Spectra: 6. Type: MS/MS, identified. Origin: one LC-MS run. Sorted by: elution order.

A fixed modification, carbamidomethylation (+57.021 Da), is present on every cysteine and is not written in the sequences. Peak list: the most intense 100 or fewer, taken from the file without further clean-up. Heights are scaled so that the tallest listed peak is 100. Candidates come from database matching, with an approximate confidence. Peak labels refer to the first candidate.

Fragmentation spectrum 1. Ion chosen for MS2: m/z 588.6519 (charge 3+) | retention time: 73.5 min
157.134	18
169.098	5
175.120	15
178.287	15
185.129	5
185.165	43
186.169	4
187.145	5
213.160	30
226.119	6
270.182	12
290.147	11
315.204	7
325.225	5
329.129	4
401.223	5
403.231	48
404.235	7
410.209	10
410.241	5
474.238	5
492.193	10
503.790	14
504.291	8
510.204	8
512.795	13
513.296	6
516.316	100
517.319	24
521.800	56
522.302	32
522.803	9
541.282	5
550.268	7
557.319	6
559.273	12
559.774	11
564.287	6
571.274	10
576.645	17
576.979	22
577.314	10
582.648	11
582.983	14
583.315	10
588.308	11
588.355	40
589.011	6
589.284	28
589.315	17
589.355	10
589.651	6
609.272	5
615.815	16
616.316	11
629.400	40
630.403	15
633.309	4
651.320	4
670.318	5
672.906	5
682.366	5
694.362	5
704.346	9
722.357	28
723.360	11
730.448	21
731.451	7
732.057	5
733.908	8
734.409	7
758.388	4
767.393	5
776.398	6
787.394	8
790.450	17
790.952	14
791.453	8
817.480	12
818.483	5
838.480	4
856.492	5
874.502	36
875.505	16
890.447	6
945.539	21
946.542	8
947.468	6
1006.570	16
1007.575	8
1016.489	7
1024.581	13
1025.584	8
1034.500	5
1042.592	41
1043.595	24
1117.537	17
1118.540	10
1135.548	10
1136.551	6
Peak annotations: 175.120 -> y(1); 290.147 -> y(2); 403.231 -> y(3); 516.316 -> y(4); 629.400 -> y(5); 315.204 -> y(5) 2+; 730.448 -> y(6); 817.480 -> y(7); 874.502 -> y(8); 945.539 -> y(9); 1042.592 -> y(10); 521.800 -> y(10) 2+; 557.319 -> y(11) 2+; 682.366 -> y(13) 2+; 776.398 -> y(15) 2+; 213.160 -> b(2); 270.182 -> b(3); 401.223 -> b(4); 564.287 -> b(5); 651.320 -> b(6); 722.357 -> b(7); 890.447 -> b(9); 947.468 -> b(10); 1034.500 -> b(11); 1135.548 -> b(12); 856.492 -> y(8)-H2O; 1024.581 -> y(10)-H2O; 512.795 -> y(10)-H2O 2+; 767.393 -> y(15)-H2O 2+; 633.309 -> b(6)-H2O; 704.346 -> b(7)-H2O; 1016.489 -> b(11)-H2O; 1117.537 -> b(12)-H2O; 185.165 -> a(2); 694.362 -> a(7); 582.648 -> p-H2O 3+; 169.098 -> int(AP); 226.119 -> int(PAG); 186.169 -> a(2) isotope; 404.235 -> y(3) isotope; 513.296 -> y(10)-H2O 2+ isotope; 517.319 -> y(4) isotope; 522.302 -> y(10) 2+ isotope; 522.803 -> y(10) 2+ 2nd isotope; 582.983 -> p-H2O 3+ isotope; 583.315 -> p-H2O 3+ 2nd isotope; 630.403 -> y(5) isotope; 723.360 -> b(7) isotope; 731.451 -> y(6) isotope; 818.483 -> y(7) isotope; 875.505 -> y(8) isotope; 946.542 -> y(9) isotope; 1025.584 -> y(10)-H2O isotope; 1043.595 -> y(10) isotope; 1118.540 -> b(12)-H2O isotope; 1136.551 -> b(12) isotope
ID: IVGMYSAPAGSTILIDR
Estimated probability: 0.99
Alternatives: none
Mods: none
Theoretical neutral mass: 1762.9288 Da
Matched intensity: 66%
Bond coverage: 15 of 16
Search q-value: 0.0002
Protein match: Inducible lysine decarboxylase (cadA, P0A9H4)
Neutral mass: 1762.934 Da
Order not fixed by the main ion series: I1-V2

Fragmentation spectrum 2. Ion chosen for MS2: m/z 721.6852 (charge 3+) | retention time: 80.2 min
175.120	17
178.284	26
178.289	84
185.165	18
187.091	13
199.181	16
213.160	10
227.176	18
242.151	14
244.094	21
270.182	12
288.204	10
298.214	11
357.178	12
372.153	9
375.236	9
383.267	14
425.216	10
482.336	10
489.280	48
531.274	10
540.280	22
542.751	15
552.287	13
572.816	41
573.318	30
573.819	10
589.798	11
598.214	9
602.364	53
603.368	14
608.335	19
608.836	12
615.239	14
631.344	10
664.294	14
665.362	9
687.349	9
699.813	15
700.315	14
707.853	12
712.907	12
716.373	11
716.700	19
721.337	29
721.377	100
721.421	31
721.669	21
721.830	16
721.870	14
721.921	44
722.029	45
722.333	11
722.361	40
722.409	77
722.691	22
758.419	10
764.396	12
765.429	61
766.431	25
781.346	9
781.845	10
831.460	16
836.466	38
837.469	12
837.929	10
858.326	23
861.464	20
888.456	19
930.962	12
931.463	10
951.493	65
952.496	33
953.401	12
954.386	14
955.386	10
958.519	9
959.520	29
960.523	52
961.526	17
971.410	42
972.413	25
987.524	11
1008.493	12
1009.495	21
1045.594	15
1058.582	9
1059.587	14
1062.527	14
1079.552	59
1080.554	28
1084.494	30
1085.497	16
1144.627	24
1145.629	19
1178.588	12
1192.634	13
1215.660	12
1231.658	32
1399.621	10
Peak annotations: 175.120 -> y(1); 288.204 -> y(2); 375.236 -> y(3); 489.280 -> y(4); 602.364 -> y(5); 765.429 -> y(6); 836.466 -> y(7); 951.493 -> y(8); 1079.552 -> y(9); 540.280 -> y(9) 2+; 1192.634 -> y(10); 244.094 -> b(3); 372.153 -> b(4); 615.239 -> b(6); 858.326 -> b(8); 971.410 -> b(9); 1084.494 -> b(10); 1062.527 -> y(9)-NH3; 531.274 -> y(9)-H2O 2+; 598.214 -> b(6)-NH3; 953.401 -> b(9)-H2O; 954.386 -> b(9)-NH3; 357.178 -> int(DQL); 603.368 -> y(5) isotope; 766.431 -> y(6) isotope; 837.469 -> y(7) isotope; 952.496 -> y(8) isotope; 955.386 -> b(9)-NH3 isotope; 972.413 -> b(9) isotope; 1080.554 -> y(9) isotope; 1085.497 -> b(10) isotope
ID: GGEQNEDQLLQDAYLNSLR
Estimated probability: 0.99
Alternatives: none
Mods: none
Theoretical neutral mass: 2162.0240 Da
Matched intensity: 35%
Bond coverage: 14 of 18
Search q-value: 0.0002
Protein match: O-acetyl-ADP-ribose deacetylase (ymdB, P0A8D8)
Neutral mass: 2162.034 Da
Order not fixed by the main ion series: G1-E3, N5-E6, D7-Q8

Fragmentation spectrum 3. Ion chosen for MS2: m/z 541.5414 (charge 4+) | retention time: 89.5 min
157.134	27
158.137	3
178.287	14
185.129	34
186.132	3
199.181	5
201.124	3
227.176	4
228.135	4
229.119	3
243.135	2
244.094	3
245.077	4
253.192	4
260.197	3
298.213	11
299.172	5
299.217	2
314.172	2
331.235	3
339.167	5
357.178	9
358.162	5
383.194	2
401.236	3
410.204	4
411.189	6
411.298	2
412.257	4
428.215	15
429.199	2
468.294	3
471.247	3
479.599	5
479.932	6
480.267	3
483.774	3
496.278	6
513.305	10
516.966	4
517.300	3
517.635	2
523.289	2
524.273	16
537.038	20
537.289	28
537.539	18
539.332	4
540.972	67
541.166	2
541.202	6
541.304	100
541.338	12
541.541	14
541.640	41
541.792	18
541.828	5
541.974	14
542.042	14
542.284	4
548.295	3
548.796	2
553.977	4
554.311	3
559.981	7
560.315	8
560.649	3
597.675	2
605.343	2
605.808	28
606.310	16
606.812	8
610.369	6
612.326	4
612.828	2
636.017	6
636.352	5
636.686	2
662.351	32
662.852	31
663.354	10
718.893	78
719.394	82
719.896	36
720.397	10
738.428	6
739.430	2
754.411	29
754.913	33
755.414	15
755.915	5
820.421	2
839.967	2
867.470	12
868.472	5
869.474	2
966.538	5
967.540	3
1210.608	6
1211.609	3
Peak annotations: 612.326 -> y(9) 2+; 516.966 -> y(12) 3+; 559.981 -> y(13) 3+; 597.675 -> y(14) 3+; 636.017 -> y(15) 3+; 537.038 -> p-H2O 4+; 537.289 -> p-NH3 4+; 541.541 -> p 4+; 517.300 -> y(12) 3+ isotope; 517.635 -> y(12) 3+ 2nd isotope; 537.539 -> p-NH3 4+ isotope; 541.792 -> p 4+ isotope; 542.042 -> p 4+ 2nd isotope; 560.315 -> y(13) 3+ isotope; 560.649 -> y(13) 3+ 2nd isotope; 612.828 -> y(9) 2+ isotope; 636.352 -> y(15) 3+ isotope; 636.686 -> y(15) 3+ 2nd isotope
ID: QEDIELLVHYFLHLHTR
Estimated probability: 0.90
Alternatives: none
Mods: none
Theoretical neutral mass: 2162.1273 Da
Matched intensity: 14%
Bond coverage: 5 of 16
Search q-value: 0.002
Protein match: Putative uric acid sigma-54-dependent transcriptional regulator UacR (uacR, Q46802)
Neutral mass: 2162.136 Da
Order not fixed by the main ion series: Q1-E2, L6-V8, H9-R17

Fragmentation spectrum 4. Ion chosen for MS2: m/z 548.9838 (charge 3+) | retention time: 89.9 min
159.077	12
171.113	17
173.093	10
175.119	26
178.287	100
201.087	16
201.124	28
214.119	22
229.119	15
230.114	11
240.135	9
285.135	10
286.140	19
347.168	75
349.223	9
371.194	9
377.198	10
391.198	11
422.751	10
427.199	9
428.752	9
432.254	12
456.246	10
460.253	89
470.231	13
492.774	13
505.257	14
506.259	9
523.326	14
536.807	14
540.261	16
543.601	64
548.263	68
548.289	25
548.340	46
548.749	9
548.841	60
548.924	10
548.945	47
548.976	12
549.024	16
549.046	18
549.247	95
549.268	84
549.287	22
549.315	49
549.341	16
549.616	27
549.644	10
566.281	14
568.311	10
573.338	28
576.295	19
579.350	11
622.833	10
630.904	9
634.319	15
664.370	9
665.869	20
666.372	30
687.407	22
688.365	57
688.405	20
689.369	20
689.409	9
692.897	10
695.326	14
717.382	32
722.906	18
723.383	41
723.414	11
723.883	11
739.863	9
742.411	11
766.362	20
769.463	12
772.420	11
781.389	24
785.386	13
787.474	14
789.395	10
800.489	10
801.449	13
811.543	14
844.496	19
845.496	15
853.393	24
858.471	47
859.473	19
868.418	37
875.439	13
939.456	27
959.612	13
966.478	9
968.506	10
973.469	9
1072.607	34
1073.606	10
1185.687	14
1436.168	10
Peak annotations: 175.119 -> y(1); 347.168 -> y(3); 460.253 -> y(4); 573.338 -> y(5); 688.365 -> y(6); 801.449 -> y(7); 858.471 -> y(8); 787.474 -> b(7); 844.496 -> b(8); 422.751 -> b(8) 2+; 1072.607 -> b(10); 536.807 -> b(10) 2+; 1185.687 -> b(11); 240.135 -> b(2)-H2O; 523.326 -> b(5)-H2O; 769.463 -> b(7)-H2O; 286.140 -> int(GLD); 689.369 -> y(6) isotope; 845.496 -> b(8) isotope; 859.473 -> y(8) isotope; 1073.606 -> b(10) isotope
ID: EKGLIFVGLDIIGDR
Estimated probability: 0.99
Alternatives: none
Mods: none
Theoretical neutral mass: 1643.9247 Da
Matched intensity: 25%
Bond coverage: 7 of 14
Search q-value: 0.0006
Protein match: Glutathione synthetase (gshB, P58578)
Neutral mass: 1643.930 Da
Order not fixed by the main ion series: E1-V7, G13-D14

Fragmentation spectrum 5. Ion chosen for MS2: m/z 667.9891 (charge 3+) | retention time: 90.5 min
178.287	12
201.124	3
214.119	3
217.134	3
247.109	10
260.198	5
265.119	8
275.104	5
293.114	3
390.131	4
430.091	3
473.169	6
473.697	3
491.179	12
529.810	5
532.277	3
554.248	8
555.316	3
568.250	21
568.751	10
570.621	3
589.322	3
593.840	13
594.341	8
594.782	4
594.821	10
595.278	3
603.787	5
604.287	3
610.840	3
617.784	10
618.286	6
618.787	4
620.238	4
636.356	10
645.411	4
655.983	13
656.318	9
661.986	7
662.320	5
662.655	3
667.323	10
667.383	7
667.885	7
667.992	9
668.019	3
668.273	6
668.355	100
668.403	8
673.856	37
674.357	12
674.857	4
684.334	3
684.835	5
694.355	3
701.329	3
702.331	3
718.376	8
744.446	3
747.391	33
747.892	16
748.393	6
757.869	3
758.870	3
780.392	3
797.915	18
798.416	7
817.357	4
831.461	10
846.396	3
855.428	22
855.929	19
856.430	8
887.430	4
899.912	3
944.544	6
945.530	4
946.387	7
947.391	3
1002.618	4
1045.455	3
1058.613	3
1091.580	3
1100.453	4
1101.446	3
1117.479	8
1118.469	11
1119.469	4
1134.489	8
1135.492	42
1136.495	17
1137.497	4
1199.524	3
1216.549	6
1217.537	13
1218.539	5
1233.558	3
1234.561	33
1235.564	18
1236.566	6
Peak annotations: 260.198 -> y(2); 589.322 -> y(5); 945.530 -> y(8); 1058.613 -> y(9); 529.810 -> y(9) 2+; 593.840 -> y(11) 2+; 673.856 -> y(12) 2+; 747.391 -> y(13) 2+; 797.915 -> y(14) 2+; 532.277 -> y(14) 3+; 855.428 -> y(15) 2+; 570.621 -> y(15) 3+; 293.114 -> b(2); 275.104 -> b(2)-H2O; 390.131 -> b(3)-H2O; 491.179 -> b(4)-H2O; 265.119 -> a(2); 661.986 -> p-H2O 3+; 667.992 -> p 3+; 594.341 -> y(11) 2+ isotope; 662.320 -> p-H2O 3+ isotope; 662.655 -> p-H2O 3+ 2nd isotope; 674.357 -> y(12) 2+ isotope; 674.857 -> y(12) 2+ 2nd isotope; 747.892 -> y(13) 2+ isotope; 748.393 -> y(13) 2+ 2nd isotope; 798.416 -> y(14) 2+ isotope; 855.929 -> y(15) 2+ isotope; 856.430 -> y(15) 2+ 2nd isotope
ID: EYDTFCGAIDKLEAELK
Estimated probability: 0.99
Alternatives: none
Mods: only the fixed ones
Theoretical neutral mass: 2000.9401 Da
Matched intensity: 33%
Bond coverage: 9 of 16
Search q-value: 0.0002
Protein match: Protein MioC (mioC, P58208)
Neutral mass: 2000.945 Da
Order not fixed by the main ion series: E1-Y2, G7-A8, D10-L12, E13-E15, L16-K17

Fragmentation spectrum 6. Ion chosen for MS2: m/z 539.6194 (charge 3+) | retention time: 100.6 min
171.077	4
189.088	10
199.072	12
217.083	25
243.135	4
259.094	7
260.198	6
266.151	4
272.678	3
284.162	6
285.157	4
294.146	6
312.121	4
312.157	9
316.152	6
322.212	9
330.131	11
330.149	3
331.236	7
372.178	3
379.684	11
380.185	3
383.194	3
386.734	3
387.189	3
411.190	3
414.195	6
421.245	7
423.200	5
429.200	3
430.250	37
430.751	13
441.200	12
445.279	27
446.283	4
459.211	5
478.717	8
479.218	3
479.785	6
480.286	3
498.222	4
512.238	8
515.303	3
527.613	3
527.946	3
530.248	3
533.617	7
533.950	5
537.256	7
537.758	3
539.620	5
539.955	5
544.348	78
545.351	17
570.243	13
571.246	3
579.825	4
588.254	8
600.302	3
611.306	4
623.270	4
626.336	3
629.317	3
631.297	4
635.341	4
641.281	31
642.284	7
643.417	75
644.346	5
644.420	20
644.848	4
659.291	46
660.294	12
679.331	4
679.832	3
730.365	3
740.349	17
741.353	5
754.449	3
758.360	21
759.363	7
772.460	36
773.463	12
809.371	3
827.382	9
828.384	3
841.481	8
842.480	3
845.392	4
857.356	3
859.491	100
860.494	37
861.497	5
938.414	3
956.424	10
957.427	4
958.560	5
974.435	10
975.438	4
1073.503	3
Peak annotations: 260.198 -> y(2); 331.236 -> y(3); 445.279 -> y(4); 544.348 -> y(5); 272.678 -> y(5) 2+; 643.417 -> y(6); 322.212 -> y(6) 2+; 772.460 -> y(7); 386.734 -> y(7) 2+; 859.491 -> y(8); 430.250 -> y(8) 2+; 958.560 -> y(9); 479.785 -> y(9) 2+; 515.303 -> y(10) 2+; 579.825 -> y(11) 2+; 644.346 -> y(12) 2+; 217.083 -> b(2); 459.211 -> b(4); 588.254 -> b(5); 659.291 -> b(6); 758.360 -> b(7); 845.392 -> b(8); 974.435 -> b(9); 1073.503 -> b(10); 754.449 -> y(7)-H2O; 841.481 -> y(8)-H2O; 421.245 -> y(8)-H2O 2+; 635.341 -> y(12)-H2O 2+; 199.072 -> b(2)-H2O; 312.157 -> b(3)-H2O; 441.200 -> b(4)-H2O; 570.243 -> b(5)-H2O; 641.281 -> b(6)-H2O; 740.349 -> b(7)-H2O; 827.382 -> b(8)-H2O; 956.424 -> b(9)-H2O; 189.088 -> a(2); 631.297 -> a(6); 730.365 -> a(7); 533.617 -> p-H2O 3+; 539.620 -> p 3+; 243.135 -> int(IE); 259.094 -> int(EE); 285.157 -> int(VNA); 312.121 -> int(EEA-H2O); 316.152 -> int(VSE); 330.131 -> int(EEA); 372.178 -> int(IEE); 387.189 -> int(EAVS); 429.200 -> int(EEAV); 430.751 -> y(8) 2+ isotope; 446.283 -> y(4) isotope; 480.286 -> y(9) 2+ isotope; 533.950 -> p-H2O 3+ isotope; 539.955 -> p 3+ isotope; 545.351 -> y(5) isotope; 571.246 -> b(5)-H2O isotope; 642.284 -> b(6)-H2O isotope; 644.420 -> y(6) isotope; 644.848 -> y(12) 2+ isotope; 660.294 -> b(6) isotope; 741.353 -> b(7)-H2O isotope; 759.363 -> b(7) isotope; 773.463 -> y(7) isotope; 828.384 -> b(8)-H2O isotope; 842.480 -> y(8)-H2O isotope; 860.494 -> y(8) isotope; 861.497 -> y(8) 2nd isotope; 957.427 -> b(9)-H2O isotope; 975.438 -> b(9) isotope
ID: ESIEEAVSEVVNALK
Estimated probability: 0.99
Alternatives: none
Mods: none
Theoretical neutral mass: 1615.8305 Da
Matched intensity: 88%
Bond coverage: 12 of 14
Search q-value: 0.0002
Protein match: Energy-dependent translational throttle protein EttA (ettA, P0A9W4)
Neutral mass: 1615.836 Da
Order not fixed by the main ion series: E1-S2, L14-K15

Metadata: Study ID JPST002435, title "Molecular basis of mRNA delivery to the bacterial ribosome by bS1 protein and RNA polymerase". The sample was taken from Escherichia coli. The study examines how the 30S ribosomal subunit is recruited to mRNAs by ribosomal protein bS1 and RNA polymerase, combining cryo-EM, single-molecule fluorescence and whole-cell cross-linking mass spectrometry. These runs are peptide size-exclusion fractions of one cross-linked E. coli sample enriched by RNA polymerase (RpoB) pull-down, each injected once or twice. The sample: fraction: peptide SEC fraction 9. Digested with trypsin. The instrument was Orbitrap Fusion Lumos, and the fragmentation method was HCD.